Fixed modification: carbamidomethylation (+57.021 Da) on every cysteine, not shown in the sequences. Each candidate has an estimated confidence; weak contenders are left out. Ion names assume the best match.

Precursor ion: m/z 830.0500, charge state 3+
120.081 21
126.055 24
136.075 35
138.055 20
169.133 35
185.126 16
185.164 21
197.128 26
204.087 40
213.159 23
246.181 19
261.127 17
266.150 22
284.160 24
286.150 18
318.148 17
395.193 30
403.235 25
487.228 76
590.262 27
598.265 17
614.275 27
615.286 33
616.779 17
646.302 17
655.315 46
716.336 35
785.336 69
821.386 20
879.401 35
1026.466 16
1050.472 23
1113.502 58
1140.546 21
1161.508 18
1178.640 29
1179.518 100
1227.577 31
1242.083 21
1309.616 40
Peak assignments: y4 at 487.228, y5 at 615.286, y6 at 716.336, y7 at 879.401, y8 at 1026.466, y9 at 1113.502, y11 at 1309.616, y11++ at 655.315, b2 at 286.150, b7 at 785.336, b10 at 1050.472, b11 at 1179.518, b11++ at 590.262, y5-NH3 at 598.265, y11-H2O++ at 646.302, b11-H2O at 1161.508, int(PV-CO) at 169.133, int(PV) at 197.128, int(PPA) at 266.150, int(PVS) at 284.160, int(EPPA) at 395.193, imm. F at 120.081, imm. Y at 136.075
First choice: ERPGSEEPPAEPVSFYTQPFSH (0.90)
Chemical formula: C112H158N28O37
Theoretical neutral mass: 2487.1343 Da
Precursor mass error: -2.4 ppm
Bond coverage: 10 of 21
Taxon: Homo sapiens
Residues whose order the peaks leave open: E1-R2, P3-E7, P8-A10, P12-V13, P19-H22

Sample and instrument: Derived from Homo sapiens. The technique used to fragment the peptides was HCD.